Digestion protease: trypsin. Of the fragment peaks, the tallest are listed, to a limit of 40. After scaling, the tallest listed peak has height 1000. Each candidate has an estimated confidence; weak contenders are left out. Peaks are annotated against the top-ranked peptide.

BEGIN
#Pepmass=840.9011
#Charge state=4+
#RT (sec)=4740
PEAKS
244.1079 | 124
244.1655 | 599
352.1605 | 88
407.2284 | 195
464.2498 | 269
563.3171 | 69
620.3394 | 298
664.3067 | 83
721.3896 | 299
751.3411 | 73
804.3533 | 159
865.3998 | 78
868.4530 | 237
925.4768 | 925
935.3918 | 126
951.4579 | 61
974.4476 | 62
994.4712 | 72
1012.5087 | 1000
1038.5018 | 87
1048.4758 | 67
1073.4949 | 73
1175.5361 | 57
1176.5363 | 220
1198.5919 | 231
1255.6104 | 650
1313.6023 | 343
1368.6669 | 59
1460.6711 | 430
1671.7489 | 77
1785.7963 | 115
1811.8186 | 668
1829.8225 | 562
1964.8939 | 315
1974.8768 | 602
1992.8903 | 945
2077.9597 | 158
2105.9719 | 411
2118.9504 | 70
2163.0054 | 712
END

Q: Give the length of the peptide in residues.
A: 30 amino acid residues.

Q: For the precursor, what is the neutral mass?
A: Subtract 1.00728 from the m/z and multiply the result by 4: 3359.575 Da.

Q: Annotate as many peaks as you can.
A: 244.1079 internal-GW; 244.1655 y_2; 407.2284 y_3; 464.2498 y_4; 563.3171 y_5; 620.3394 y_6; 721.3896 y_7; 804.3533 b_7; 868.4530 y_8; 925.4768 y_9; 935.3918 b_8; 1012.5087 y_10; 1048.4758 b_9; 1073.4949 b_19-17(2+); 1176.5363 b_10; 1198.5919 y_11; 1255.6104 y_12; 1313.6023 b_11; 1460.6711 b_12; 1671.7489 b_14; 1811.8186 b_16-18; 1829.8225 b_16; 1964.8939 a_17; 1974.8768 b_17-18; 1992.8903 b_17; 2105.9719 b_18; 2163.0054 b_19

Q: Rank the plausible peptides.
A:
1) KLC(+57.02)SAEDMLQHFPNGTYIGWSGFTGVGYPK (confidence 0.99)